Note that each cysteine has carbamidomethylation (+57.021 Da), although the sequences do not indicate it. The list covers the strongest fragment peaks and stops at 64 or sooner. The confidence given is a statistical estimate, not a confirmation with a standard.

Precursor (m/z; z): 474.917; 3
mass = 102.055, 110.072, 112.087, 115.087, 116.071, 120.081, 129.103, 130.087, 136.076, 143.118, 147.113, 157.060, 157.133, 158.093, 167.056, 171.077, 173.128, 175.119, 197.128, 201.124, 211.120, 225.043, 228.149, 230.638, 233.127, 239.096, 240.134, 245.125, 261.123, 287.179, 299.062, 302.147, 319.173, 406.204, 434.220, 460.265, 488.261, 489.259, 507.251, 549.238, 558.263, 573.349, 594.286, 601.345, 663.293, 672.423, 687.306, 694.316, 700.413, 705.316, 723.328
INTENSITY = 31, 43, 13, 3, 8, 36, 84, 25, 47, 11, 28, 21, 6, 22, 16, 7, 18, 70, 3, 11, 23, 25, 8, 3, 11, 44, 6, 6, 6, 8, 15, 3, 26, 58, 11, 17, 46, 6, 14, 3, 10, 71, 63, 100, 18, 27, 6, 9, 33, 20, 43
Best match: ARPYLVESTSGSR (99%)
Modified residues: none
Theoretical neutral mass: 1421.7263 Da
Intensity explained: 61%
Backbone bonds with an ion: 9 of 12
Measured neutral mass: 1421.729 Da
Assignments:
175.119 → y1
319.173 → y3
406.204 → y4
507.251 → y5
594.286 → y6
723.328 → y7
228.149 → b2
488.261 → b4
601.345 → b5
700.413 → b6
158.093 → y1-NH3
245.125 → y2-NH3
302.147 → y3-NH3
705.316 → y7-H2O
211.120 → b2-NH3
460.265 → a4
573.349 → a5
672.423 → a6
233.127 → int(PY-CO)
261.123 → int(PY)
102.055 → imm. E
112.087 → imm. R-NH3
136.076 → imm. Y

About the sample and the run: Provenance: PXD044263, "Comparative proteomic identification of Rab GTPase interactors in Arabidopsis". The material is from Arabidopsis thaliana. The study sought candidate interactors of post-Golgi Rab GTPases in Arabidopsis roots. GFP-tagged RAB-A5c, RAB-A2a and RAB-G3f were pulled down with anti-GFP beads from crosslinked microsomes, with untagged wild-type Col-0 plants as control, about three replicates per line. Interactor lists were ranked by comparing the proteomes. Sample details: strain: Col-0; material: roots; treatment: naphthyl acetic acid; dose: 5 µM; time: 3 days after treatment (17 days growth); medium: 0.3x Murashige and Skoog, 1% sucrose, liquid; extract: anti-GFP co-immunoprecipitation of crosslinked microsomes. Digestion enzyme: trypsin. Instrument of acquisition: Q Exactive.